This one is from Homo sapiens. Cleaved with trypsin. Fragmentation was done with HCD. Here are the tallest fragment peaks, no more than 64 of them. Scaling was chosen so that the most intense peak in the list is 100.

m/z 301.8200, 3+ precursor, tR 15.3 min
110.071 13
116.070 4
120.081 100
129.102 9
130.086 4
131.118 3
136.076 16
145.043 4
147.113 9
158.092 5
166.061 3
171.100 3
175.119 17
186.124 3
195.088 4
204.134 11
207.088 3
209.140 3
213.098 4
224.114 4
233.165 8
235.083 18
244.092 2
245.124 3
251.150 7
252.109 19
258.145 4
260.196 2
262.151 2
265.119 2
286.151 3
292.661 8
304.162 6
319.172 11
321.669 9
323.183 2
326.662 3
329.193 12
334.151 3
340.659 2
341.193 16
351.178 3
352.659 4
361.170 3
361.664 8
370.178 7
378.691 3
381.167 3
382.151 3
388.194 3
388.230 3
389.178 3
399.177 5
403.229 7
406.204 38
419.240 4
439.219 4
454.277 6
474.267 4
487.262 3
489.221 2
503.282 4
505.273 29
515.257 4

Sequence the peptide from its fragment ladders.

The precursor's neutral mass is 902.438 Da, given m/z 301.8200 and charge 3+.

The y series is read from the C-terminus and starts from water plus a proton (19.018):
y1 175.119: +156.101 = R
y2 262.151: +87.032 = S
y3 319.172: +57.021 = G
y4 406.204: +87.032 = S
y5 505.273: +99.069 = V
MH+ exceeds the last y ion by 398.17, corresponding to unidentified residues

What the steps support is <gap 398.17>VSGSR; they leave the rest open.

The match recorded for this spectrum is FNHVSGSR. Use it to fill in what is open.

398.17: FNH, 398.170 by calculation
Total: 902.436 Da calculated, 902.438 Da from the precursor.

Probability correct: 0.99
Labelled peaks: immonium H (110.07), immonium F (120.08), y1-NH3 (158.09), y1 (175.12), int(NH-CO) (224.11), y2-NH3 (245.12), int(NH) (252.11), y2 (262.15), y3 (319.17), y6(2+) (321.67), int(NHV) (351.18), y7-NH3(2+) (370.18), y7(2+) (378.69), b3-H2O (381.17), b3-NH3 (382.15), y4-H2O (388.19), y4-NH3 (389.18), b3 (399.18), y4 (406.20), y5-H2O (487.26), y5 (505.27)